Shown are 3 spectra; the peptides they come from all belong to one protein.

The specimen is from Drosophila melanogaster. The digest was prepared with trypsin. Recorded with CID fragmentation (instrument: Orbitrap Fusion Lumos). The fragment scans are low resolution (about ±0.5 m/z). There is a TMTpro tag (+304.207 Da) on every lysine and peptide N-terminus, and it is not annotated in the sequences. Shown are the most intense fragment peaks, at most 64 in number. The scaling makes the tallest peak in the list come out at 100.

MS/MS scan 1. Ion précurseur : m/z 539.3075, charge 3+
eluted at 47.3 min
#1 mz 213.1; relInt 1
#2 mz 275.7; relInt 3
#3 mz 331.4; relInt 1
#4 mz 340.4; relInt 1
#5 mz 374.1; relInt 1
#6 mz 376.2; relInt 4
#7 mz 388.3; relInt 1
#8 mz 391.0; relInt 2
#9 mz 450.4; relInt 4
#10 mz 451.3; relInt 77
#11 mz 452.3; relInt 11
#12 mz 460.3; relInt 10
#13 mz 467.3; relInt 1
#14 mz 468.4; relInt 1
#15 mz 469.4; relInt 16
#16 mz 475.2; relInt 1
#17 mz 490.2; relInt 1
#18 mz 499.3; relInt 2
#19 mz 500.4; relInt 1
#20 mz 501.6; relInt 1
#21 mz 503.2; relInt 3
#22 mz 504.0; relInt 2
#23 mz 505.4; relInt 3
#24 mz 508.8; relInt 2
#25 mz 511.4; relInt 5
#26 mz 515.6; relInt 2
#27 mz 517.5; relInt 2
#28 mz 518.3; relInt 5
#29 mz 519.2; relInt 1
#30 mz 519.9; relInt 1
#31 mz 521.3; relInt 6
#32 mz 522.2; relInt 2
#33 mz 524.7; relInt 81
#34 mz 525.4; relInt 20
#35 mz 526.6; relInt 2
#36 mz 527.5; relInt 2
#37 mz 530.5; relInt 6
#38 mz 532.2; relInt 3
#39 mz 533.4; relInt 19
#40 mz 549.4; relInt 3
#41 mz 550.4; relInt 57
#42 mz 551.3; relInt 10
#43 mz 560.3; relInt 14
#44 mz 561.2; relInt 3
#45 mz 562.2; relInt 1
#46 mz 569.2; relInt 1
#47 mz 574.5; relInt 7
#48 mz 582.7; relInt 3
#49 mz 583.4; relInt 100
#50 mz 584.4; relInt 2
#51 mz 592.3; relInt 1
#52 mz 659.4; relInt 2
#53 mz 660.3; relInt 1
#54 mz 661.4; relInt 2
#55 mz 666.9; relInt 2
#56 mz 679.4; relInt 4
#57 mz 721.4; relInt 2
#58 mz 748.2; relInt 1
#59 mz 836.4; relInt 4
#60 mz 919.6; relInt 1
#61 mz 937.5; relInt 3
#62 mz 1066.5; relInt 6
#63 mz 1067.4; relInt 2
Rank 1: SISEDTEVK
Estimated confidence: 0.99
Marked peaks:
#1 mz 213.1; relInt 1; ann none
#2 mz 275.7; relInt 3; ann y2 2+
#3 mz 331.4; relInt 1; ann none
#4 mz 340.4; relInt 1; ann none
#5 mz 374.1; relInt 1; ann none
#6 mz 376.2; relInt 4; ann none
#7 mz 388.3; relInt 1; ann none
#8 mz 391.0; relInt 2; ann none
#9 mz 450.4; relInt 4; ann none
#10 mz 451.3; relInt 77; ann y1
#11 mz 452.3; relInt 11; ann y1 13C
#12 mz 460.3; relInt 10; ann b6-H2O 2+
#13 mz 467.3; relInt 1; ann none
#14 mz 468.4; relInt 1; ann none
#15 mz 469.4; relInt 16; ann b6 2+
#16 mz 475.2; relInt 1; ann none
#17 mz 490.2; relInt 1; ann none
#18 mz 499.3; relInt 2; ann none
#19 mz 500.4; relInt 1; ann none
#20 mz 501.6; relInt 1; ann none
#21 mz 503.2; relInt 3; ann none
#22 mz 504.0; relInt 2; ann none
#23 mz 505.4; relInt 3; ann b2
#24 mz 508.8; relInt 2; ann none
#25 mz 511.4; relInt 5; ann none
#26 mz 515.6; relInt 2; ann none
#27 mz 517.5; relInt 2; ann none
#28 mz 518.3; relInt 5; ann none
#29 mz 519.2; relInt 1; ann none
#30 mz 519.9; relInt 1; ann none
#31 mz 521.3; relInt 6; ann none
#32 mz 522.2; relInt 2; ann none
#33 mz 524.7; relInt 81; ann b7-H2O 2+
#34 mz 525.4; relInt 20; ann none
#35 mz 526.6; relInt 2; ann none
#36 mz 527.5; relInt 2; ann none
#37 mz 530.5; relInt 6; ann none
#38 mz 532.2; relInt 3; ann none
#39 mz 533.4; relInt 19; ann none
#40 mz 549.4; relInt 3; ann none
#41 mz 550.4; relInt 57; ann y2
#42 mz 551.3; relInt 10; ann y2 13C
#43 mz 560.3; relInt 14; ann none
#44 mz 561.2; relInt 3; ann none
#45 mz 562.2; relInt 1; ann none
#46 mz 569.2; relInt 1; ann none
#47 mz 574.5; relInt 7; ann none
#48 mz 582.7; relInt 3; ann none
#49 mz 583.4; relInt 100; ann b8 2+
#50 mz 584.4; relInt 2; ann none
#51 mz 592.3; relInt 1; ann none
#52 mz 659.4; relInt 2; ann none
#53 mz 660.3; relInt 1; ann none
#54 mz 661.4; relInt 2; ann y3-H2O
#55 mz 666.9; relInt 2; ann none
#56 mz 679.4; relInt 4; ann y3
#57 mz 721.4; relInt 2; ann b4
#58 mz 748.2; relInt 1; ann none
#59 mz 836.4; relInt 4; ann b5
#60 mz 919.6; relInt 1; ann none
#61 mz 937.5; relInt 3; ann b6
#62 mz 1066.5; relInt 6; ann b7
#63 mz 1067.4; relInt 2; ann b7 13C

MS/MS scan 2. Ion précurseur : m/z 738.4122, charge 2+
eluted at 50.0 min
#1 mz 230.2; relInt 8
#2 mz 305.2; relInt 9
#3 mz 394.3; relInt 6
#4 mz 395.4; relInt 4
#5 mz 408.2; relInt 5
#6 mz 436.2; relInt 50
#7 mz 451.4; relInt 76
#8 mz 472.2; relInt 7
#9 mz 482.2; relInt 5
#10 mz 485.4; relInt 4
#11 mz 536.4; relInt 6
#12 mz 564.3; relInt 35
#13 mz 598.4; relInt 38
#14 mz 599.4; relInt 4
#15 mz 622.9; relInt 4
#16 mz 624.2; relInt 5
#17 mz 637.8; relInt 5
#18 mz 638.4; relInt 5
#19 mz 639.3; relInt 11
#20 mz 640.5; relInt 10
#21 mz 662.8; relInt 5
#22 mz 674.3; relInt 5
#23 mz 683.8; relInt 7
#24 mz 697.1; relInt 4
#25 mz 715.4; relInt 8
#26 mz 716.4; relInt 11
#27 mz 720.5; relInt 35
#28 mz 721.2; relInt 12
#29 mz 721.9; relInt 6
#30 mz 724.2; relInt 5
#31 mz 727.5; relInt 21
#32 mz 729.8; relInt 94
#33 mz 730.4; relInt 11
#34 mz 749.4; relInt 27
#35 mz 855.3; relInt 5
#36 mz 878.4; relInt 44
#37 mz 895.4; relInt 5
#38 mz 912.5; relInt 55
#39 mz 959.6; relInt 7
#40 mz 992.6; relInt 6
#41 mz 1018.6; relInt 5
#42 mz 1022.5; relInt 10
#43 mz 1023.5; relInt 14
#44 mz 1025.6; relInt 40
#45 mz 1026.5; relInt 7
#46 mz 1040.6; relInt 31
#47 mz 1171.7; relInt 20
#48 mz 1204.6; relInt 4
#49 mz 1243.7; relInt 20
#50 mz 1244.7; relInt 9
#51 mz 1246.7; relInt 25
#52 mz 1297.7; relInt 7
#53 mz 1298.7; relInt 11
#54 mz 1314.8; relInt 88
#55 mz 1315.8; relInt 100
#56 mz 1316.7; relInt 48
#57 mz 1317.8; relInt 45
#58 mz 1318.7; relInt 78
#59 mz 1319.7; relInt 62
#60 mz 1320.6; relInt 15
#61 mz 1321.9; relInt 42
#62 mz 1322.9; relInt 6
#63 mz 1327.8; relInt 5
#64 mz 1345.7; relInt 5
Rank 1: MQGQEFK
Estimated confidence: 0.99
Marked peaks:
#1 mz 230.2; relInt 8; ann none
#2 mz 305.2; relInt 9; ann none
#3 mz 394.3; relInt 6; ann none
#4 mz 395.4; relInt 4; ann none
#5 mz 408.2; relInt 5; ann a1
#6 mz 436.2; relInt 50; ann b1
#7 mz 451.4; relInt 76; ann y1
#8 mz 472.2; relInt 7; ann none
#9 mz 482.2; relInt 5; ann none
#10 mz 485.4; relInt 4; ann none
#11 mz 536.4; relInt 6; ann a2
#12 mz 564.3; relInt 35; ann b2
#13 mz 598.4; relInt 38; ann y2
#14 mz 599.4; relInt 4; ann y2 13C
#15 mz 622.9; relInt 4; ann none
#16 mz 624.2; relInt 5; ann none
#17 mz 637.8; relInt 5; ann none
#18 mz 638.4; relInt 5; ann none
#19 mz 639.3; relInt 11; ann none
#20 mz 640.5; relInt 10; ann none
#21 mz 662.8; relInt 5; ann none
#22 mz 674.3; relInt 5; ann none
#23 mz 683.8; relInt 7; ann none
#24 mz 697.1; relInt 4; ann none
#25 mz 715.4; relInt 8; ann none
#26 mz 716.4; relInt 11; ann none
#27 mz 720.5; relInt 35; ann none
#28 mz 721.2; relInt 12; ann none
#29 mz 721.9; relInt 6; ann none
#30 mz 724.2; relInt 5; ann none
#31 mz 727.5; relInt 21; ann y3
#32 mz 729.8; relInt 94; ann precursor-H2O 2+
#33 mz 730.4; relInt 11; ann precursor-NH3 2+
#34 mz 749.4; relInt 27; ann b4
#35 mz 855.3; relInt 5; ann none
#36 mz 878.4; relInt 44; ann b5
#37 mz 895.4; relInt 5; ann none
#38 mz 912.5; relInt 55; ann y5
#39 mz 959.6; relInt 7; ann none
#40 mz 992.6; relInt 6; ann none
#41 mz 1018.6; relInt 5; ann none
#42 mz 1022.5; relInt 10; ann y6-H2O
#43 mz 1023.5; relInt 14; ann y6-NH3
#44 mz 1025.6; relInt 40; ann b6
#45 mz 1026.5; relInt 7; ann b6 13C
#46 mz 1040.6; relInt 31; ann y6
#47 mz 1171.7; relInt 20; ann none
#48 mz 1204.6; relInt 4; ann none
#49 mz 1243.7; relInt 20; ann none
#50 mz 1244.7; relInt 9; ann none
#51 mz 1246.7; relInt 25; ann none
#52 mz 1297.7; relInt 7; ann none
#53 mz 1298.7; relInt 11; ann none
#54 mz 1314.8; relInt 88; ann none
#55 mz 1315.8; relInt 100; ann none
#56 mz 1316.7; relInt 48; ann none
#57 mz 1317.8; relInt 45; ann none
#58 mz 1318.7; relInt 78; ann none
#59 mz 1319.7; relInt 62; ann none
#60 mz 1320.6; relInt 15; ann none
#61 mz 1321.9; relInt 42; ann none
#62 mz 1322.9; relInt 6; ann none
#63 mz 1327.8; relInt 5; ann none
#64 mz 1345.7; relInt 5; ann none

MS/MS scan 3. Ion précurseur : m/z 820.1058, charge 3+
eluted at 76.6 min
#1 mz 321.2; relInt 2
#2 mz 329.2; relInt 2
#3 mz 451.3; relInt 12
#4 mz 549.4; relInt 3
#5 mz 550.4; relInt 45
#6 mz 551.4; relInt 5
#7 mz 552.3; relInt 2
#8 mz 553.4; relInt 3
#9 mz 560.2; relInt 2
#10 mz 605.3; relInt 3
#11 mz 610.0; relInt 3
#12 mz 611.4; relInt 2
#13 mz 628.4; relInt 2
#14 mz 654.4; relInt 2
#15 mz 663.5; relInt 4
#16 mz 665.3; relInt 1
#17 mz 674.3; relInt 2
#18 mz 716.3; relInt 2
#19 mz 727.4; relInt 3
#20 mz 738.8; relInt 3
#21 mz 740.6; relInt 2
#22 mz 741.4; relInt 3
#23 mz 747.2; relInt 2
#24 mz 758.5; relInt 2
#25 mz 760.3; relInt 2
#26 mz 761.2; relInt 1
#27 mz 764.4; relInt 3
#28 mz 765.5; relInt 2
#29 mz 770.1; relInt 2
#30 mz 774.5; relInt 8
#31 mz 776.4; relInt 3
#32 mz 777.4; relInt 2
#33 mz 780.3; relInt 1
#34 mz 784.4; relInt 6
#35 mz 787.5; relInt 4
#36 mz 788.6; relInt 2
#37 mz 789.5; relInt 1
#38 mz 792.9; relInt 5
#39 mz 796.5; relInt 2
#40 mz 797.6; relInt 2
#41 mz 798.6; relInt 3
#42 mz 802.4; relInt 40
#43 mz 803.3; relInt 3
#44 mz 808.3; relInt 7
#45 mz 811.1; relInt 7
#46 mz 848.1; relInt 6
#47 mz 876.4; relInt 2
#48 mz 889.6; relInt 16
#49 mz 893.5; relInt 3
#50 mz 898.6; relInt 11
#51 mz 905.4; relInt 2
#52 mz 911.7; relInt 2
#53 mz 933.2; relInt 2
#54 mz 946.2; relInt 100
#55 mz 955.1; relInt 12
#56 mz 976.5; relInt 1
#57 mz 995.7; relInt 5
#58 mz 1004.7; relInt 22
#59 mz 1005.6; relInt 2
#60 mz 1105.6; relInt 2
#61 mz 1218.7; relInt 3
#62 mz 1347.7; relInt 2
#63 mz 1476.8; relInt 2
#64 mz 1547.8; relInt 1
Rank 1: SNEAAQAEIEEAM[+15.9949]TIVK
Estimated confidence: 0.99
Marked peaks:
#1 mz 321.2; relInt 2; ann none
#2 mz 329.2; relInt 2; ann none
#3 mz 451.3; relInt 12; ann y1
#4 mz 549.4; relInt 3; ann none
#5 mz 550.4; relInt 45; ann y2
#6 mz 551.4; relInt 5; ann y2 13C
#7 mz 552.3; relInt 2; ann none
#8 mz 553.4; relInt 3; ann b8 2+
#9 mz 560.2; relInt 2; ann none
#10 mz 605.3; relInt 3; ann none
#11 mz 610.0; relInt 3; ann b9 2+
#12 mz 611.4; relInt 2; ann none
#13 mz 628.4; relInt 2; ann none
#14 mz 654.4; relInt 2; ann none
#15 mz 663.5; relInt 4; ann y3
#16 mz 665.3; relInt 1; ann none
#17 mz 674.3; relInt 2; ann none
#18 mz 716.3; relInt 2; ann none
#19 mz 727.4; relInt 3; ann none
#20 mz 738.8; relInt 3; ann b11 2+
#21 mz 740.6; relInt 2; ann none
#22 mz 741.4; relInt 3; ann none
#23 mz 747.2; relInt 2; ann none
#24 mz 758.5; relInt 2; ann none
#25 mz 760.3; relInt 2; ann b5-NH3
#26 mz 761.2; relInt 1; ann b5-NH3 13C
#27 mz 764.4; relInt 3; ann y4
#28 mz 765.5; relInt 2; ann y4 13C
#29 mz 770.1; relInt 2; ann none
#30 mz 774.5; relInt 8; ann b12 2+
#31 mz 776.4; relInt 3; ann none
#32 mz 777.4; relInt 2; ann none
#33 mz 780.3; relInt 1; ann none
#34 mz 784.4; relInt 6; ann none
#35 mz 787.5; relInt 4; ann none
#36 mz 788.6; relInt 2; ann none
#37 mz 789.5; relInt 1; ann none
#38 mz 792.9; relInt 5; ann none
#39 mz 796.5; relInt 2; ann none
#40 mz 797.6; relInt 2; ann none
#41 mz 798.6; relInt 3; ann none
#42 mz 802.4; relInt 40; ann none
#43 mz 803.3; relInt 3; ann none
#44 mz 808.3; relInt 7; ann none
#45 mz 811.1; relInt 7; ann none
#46 mz 848.1; relInt 6; ann b13 2+
#47 mz 876.4; relInt 2; ann none
#48 mz 889.6; relInt 16; ann b14-H2O 2+
#49 mz 893.5; relInt 3; ann y5-H2O
#50 mz 898.6; relInt 11; ann b14 2+
#51 mz 905.4; relInt 2; ann none
#52 mz 911.7; relInt 2; ann y5
#53 mz 933.2; relInt 2; ann none
#54 mz 946.2; relInt 100; ann b15-H2O 2+
#55 mz 955.1; relInt 12; ann b15 2+
#56 mz 976.5; relInt 1; ann b7
#57 mz 995.7; relInt 5; ann b16-H2O 2+
#58 mz 1004.7; relInt 22; ann b16 2+
#59 mz 1005.6; relInt 2; ann none
#60 mz 1105.6; relInt 2; ann b8
#61 mz 1218.7; relInt 3; ann b9
#62 mz 1347.7; relInt 2; ann none
#63 mz 1476.8; relInt 2; ann b11
#64 mz 1547.8; relInt 1; ann b12

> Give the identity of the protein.
Splicing factor SRp54 (Srp54, O61646).

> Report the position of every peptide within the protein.
MQGQEFK (220-226), SNEAAQAEIEEAMTIVK (246-262), SISEDTEVK (477-485).

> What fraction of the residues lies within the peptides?
Covered residues: 33/513 (6%).